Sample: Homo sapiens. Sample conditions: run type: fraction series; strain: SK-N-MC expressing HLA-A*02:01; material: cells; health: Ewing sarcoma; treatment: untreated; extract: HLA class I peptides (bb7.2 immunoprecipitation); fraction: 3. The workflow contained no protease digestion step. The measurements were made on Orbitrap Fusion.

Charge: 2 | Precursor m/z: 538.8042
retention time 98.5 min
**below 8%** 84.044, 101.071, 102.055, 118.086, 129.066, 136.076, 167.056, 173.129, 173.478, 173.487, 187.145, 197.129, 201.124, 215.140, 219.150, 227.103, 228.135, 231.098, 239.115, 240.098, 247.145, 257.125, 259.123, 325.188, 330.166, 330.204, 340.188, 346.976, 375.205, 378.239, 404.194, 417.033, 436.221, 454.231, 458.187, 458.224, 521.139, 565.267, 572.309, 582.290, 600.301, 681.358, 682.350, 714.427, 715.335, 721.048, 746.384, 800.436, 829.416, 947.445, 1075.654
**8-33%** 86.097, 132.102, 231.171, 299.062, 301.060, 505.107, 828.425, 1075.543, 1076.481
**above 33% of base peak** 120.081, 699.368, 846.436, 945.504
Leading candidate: QQITEVFVL, very high
Elemental formula: C50H81N11O15 | Theoretical neutral mass: 1075.5914 Da | Precursor error: +2.3 ppm | Source protein: Proliferation marker protein Ki-67 (MKI67, P46013) | Residues: 3103-3111 | Taxon: Homo sapiens | Measured neutral mass: 1075.594 Da | Residues the ladder does not order: I3-E5
Ions assigned:
b7	846.436
b8	945.504
imm. F	120.081
b6	699.368
imm. L/I	86.097
y1	132.102
y2	231.171
b7-18	828.425
b5	600.301
b7-17	829.416
b5-18	582.290
b6-18	681.358
b6-17	682.350
b2	257.125
b4-17	454.231
internal-VF	247.145
b2-17	240.098
internal-IT-28	187.145
internal-TE	231.098
b2-18	239.115
y3	378.239
imm. E-18	84.044
internal-IT-18	197.129
internal-TEV	330.166
a5	572.309
a1	101.071
internal-IT	215.140
imm. E	102.055
internal-VF-28	219.150